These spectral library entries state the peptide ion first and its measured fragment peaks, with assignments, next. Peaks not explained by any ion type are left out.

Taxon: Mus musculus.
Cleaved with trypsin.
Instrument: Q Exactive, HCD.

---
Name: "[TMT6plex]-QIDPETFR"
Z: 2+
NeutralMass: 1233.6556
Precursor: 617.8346
x: [102.055,112.087,120.081,157.108,158.092,175.119,199.108,221.128,227.102,230.170,249.123,305.160,310.139,322.187,328.150,330.233,358.228,406.208,423.234,443.317,471.312,475.219,569.311,586.339,631.320,632.303,649.329,683.390,747.330,764.358,784.441,812.435,877.441,895.471,913.482]
relInt: [0.02,0.03,0.12,0.01,0.08,0.28,0.03,0.05,0.07,0.27,0.04,0.05,0.03,0.03,0.06,0.10,0.24,0.04,0.13,0.03,0.09,0.01,0.02,0.62,0.03,0.06,1.00,0.01,0.01,0.01,0.03,0.07,0.02,0.03,0.02]
ion: ["imm. E","imm. R-NH3","imm. F","y1-H2O","y1-NH3","y1","int. PE-CO","int. TF-CO","int. PE","whole tag","int. TF","y2-NH3","int. PET-H2O","y2","int. PET","a1","b1","y3-NH3","y3","a2","b2","int. PETF","b3-NH3","b3","y5-H2O","y5-NH3","y5","b4","y6-NH3","y6","a5","b5","y7","b6-H2O","b6"]
Match probability: 99%

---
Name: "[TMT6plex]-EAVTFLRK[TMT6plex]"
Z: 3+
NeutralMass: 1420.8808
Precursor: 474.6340
x: [102.055,112.087,120.081,230.170,323.233,331.218,359.212,376.275,402.254,430.249,496.826,501.322,511.307,515.349,523.813,529.318,532.344,612.353,628.434,630.365,749.436,759.423,775.501,777.433,876.548,890.516,893.575]
relInt: [0.03,0.04,0.58,1.00,0.02,0.07,0.12,0.48,0.04,0.23,0.03,0.04,0.23,0.16,0.05,0.23,0.13,0.10,0.16,0.26,0.03,0.05,0.08,0.10,0.05,0.02,0.02]
ion: ["imm. E","imm. R-NH3","imm. F","whole tag","y3++","a1","b1","y1","a2","b2","y6++","a3","b3-H2O","y2-NH3","b7++","b3","y7++","b4-H2O","y3-NH3","b4","a5","b5-H2O","y4-NH3","b5","y5-NH3","b6","y5"]
Match probability: 99%

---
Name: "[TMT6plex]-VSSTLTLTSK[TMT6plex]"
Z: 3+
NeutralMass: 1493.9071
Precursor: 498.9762
x: [230.170,301.243,329.238,376.275,416.268,463.307,475.307,485.291,503.303,564.355,576.354,586.339,604.349,677.437,689.441,699.423,717.433,760.474,778.486,800.469,818.481]
relInt: [1.00,0.07,0.16,0.86,0.08,0.57,0.05,0.07,0.17,0.62,0.10,0.24,0.61,0.12,0.06,0.06,0.24,0.04,0.04,0.28,0.16]
ion: ["whole tag","a1","b1","y1","b2","y2","a3","b3-H2O","b3","y3","a4","b4-H2O","b4","y4","a5","b5-H2O","b5","y5-H2O","y5","b6-H2O","b6"]
Match probability: 99%

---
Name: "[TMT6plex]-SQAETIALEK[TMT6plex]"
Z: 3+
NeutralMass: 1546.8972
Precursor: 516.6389
x: [101.071,102.055,157.133,185.128,187.144,215.139,230.170,243.134,244.157,317.202,376.275,417.266,445.261,487.307,488.303,499.270,505.318,617.346,618.401,645.340,689.439,718.393,728.377,746.387,802.524,831.477,841.458,859.471,930.508]
relInt: [0.03,0.20,0.27,0.12,0.12,0.09,0.68,0.04,0.04,0.08,0.87,0.03,0.33,0.13,0.10,0.05,1.00,0.11,0.55,0.75,0.51,0.14,0.64,0.90,0.03,0.05,0.06,0.14,0.11]
ion: ["imm. Q","imm. E","int. IA-CO","int. IA","int. TI-CO","int. TI","whole tag","int. LE","y2-H2O++","b1","y1","a2","b2","y2-H2O","a3","b3-NH3","y2","a4","y3","b4","y4","a5","b5-H2O","b5","y5","a6","b6-H2O","b6","b7"]
Match probability: 99%